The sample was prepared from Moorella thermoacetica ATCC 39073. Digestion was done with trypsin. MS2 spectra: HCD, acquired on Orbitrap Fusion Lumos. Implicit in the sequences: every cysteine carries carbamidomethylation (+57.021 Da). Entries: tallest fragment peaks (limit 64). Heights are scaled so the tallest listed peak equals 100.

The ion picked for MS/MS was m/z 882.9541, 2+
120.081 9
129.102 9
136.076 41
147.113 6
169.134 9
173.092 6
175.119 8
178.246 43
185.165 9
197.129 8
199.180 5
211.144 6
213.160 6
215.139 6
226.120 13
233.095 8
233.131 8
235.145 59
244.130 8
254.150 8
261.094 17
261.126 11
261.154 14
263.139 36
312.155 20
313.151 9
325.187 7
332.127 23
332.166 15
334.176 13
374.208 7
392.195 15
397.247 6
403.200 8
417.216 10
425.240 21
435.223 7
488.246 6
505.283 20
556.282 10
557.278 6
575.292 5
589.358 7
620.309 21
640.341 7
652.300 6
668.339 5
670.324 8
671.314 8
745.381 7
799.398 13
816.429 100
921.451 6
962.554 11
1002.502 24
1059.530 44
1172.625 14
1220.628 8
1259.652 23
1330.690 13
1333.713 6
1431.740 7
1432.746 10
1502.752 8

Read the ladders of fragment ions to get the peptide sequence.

Precursor neutral mass is 1763.894 Da (m/z 882.9541, charge state 2+).

y series, C-terminal end first, starting from the mass of water plus a proton (19.018):
y1 147.113: +128.095 = K
y2 261.154: +114.041 = N
y3 392.195: +131.041 = M
y4 505.283: +113.088 = L/I
y5 620.309: +115.026 = D
y7 816.429: +196.120 = maybe P + V; order not shown
y8 1002.502: +186.073 = W
y9 1059.530: +57.028 = G
y10 1172.625: +113.095 = L/I
y11 1259.652: +87.027 = S
y12 1330.690: +71.038 = A
y13 1431.740: +101.050 = T
Gap from the last y ion to MH+: 333.16 = maybe F + W; order not shown

b series from the N-terminal end, starting value H+ (1.007):
b2 263.139: +262.132 = maybe V + Y; order not shown
b3 334.176: +71.037 = A
b4 435.223: +101.047 = T

These singly charged ions give only part of the sequence: {262.132}ATASLGW{196.120}DLMNK. I and L are not distinguished.

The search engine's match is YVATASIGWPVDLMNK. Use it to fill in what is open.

262.132: YV, 262.132 by calculation
196.120: PV, 196.121 by calculation
Calculated mass 1763.892 Da; observed 1763.894 Da.

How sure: very strong
Assignments:
mz,ion
816.429,y7
235.145,a2
1059.530,y9
136.076,immonium Y
263.139,b2
1002.502,y8
1259.652,y11
425.240,int. PVDL
620.309,y5
312.155,int. PVD
505.283,y4
392.195,y3
261.154,y2
1172.625,y10
334.176,b3
1330.690,y12
799.398,y7-NH3
556.282,int. PVDLM
1432.746,y13 iso1
417.216,b4-H2O
129.102,y1-H2O
169.134,int. PV-CO
1502.752,y14
197.129,int. PV
670.324,int. PVDLMN
244.130,y2-NH3
745.381,b8-H2O
1431.740,y13
435.223,b4
173.092,int. AT
488.246,b5-H2O
147.113,y1
575.292,b6-H2O